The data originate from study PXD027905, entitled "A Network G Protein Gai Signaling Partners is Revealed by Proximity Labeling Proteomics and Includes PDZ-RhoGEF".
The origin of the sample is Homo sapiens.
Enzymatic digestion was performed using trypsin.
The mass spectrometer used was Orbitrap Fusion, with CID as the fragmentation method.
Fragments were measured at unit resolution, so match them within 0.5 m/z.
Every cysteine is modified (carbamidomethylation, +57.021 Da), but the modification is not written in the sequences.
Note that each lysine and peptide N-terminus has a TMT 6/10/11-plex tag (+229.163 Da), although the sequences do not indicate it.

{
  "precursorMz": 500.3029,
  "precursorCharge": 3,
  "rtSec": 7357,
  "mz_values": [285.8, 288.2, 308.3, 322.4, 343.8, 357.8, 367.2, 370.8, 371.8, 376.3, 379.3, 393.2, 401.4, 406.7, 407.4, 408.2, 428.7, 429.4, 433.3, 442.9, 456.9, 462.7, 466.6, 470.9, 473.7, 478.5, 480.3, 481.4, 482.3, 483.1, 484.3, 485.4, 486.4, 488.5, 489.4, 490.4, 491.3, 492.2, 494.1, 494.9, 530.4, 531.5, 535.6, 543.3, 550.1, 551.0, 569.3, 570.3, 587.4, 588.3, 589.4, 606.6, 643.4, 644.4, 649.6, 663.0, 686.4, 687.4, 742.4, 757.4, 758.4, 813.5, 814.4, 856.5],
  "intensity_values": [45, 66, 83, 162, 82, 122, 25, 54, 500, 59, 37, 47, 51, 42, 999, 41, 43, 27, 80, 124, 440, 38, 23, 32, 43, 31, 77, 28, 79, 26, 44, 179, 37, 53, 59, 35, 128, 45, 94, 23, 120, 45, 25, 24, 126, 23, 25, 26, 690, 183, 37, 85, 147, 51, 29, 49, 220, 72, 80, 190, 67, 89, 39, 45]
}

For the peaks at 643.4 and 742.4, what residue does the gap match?
The step is 99.0; valine (V) has residue mass 99.1 and matches it.

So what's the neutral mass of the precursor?
1497.887 Da = 3 × (m/z − 1.00728).

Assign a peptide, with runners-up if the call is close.
HLYVAVGELLR (high, 99%)

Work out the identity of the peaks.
[(407.4, "b5²⁺"), (587.4, "y5"), (371.8, "b4²⁺"), (456.9, "b6²⁺"), (686.4, "y6"), (757.4, "y7"), (588.3, "y5+i"), (485.4, "b7²⁺"), (322.4, "b3²⁺"), (643.4, "b3"), (550.1, "b8²⁺"), (530.4, "y4"), (813.5, "b5"), (606.6, "b9²⁺"), (343.8, "y6²⁺"), (742.4, "b4"), (480.3, "b2"), (687.4, "y6+i"), (758.4, "y7+i"), (288.2, "y2"), (401.4, "y3"), (644.4, "b3+i"), (531.5, "y4+i"), (856.5, "y8"), (814.4, "b5+i"), (379.3, "y7²⁺"), (481.4, "b2+i"), (367.2, "b1")]

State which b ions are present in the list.
b1, b2, b3, b4, b5, b6, b7, b8 and b9.

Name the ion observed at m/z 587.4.
m/z 587.4 represents y5, namely the last 5 residues (GELLR), charge 1+.

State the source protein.
General transcription factor IIH subunit 1 (GTF2H1, P32780), residues 463 to 473.

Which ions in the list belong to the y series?
y2, y3, y4, y5, y6, y7 and y8.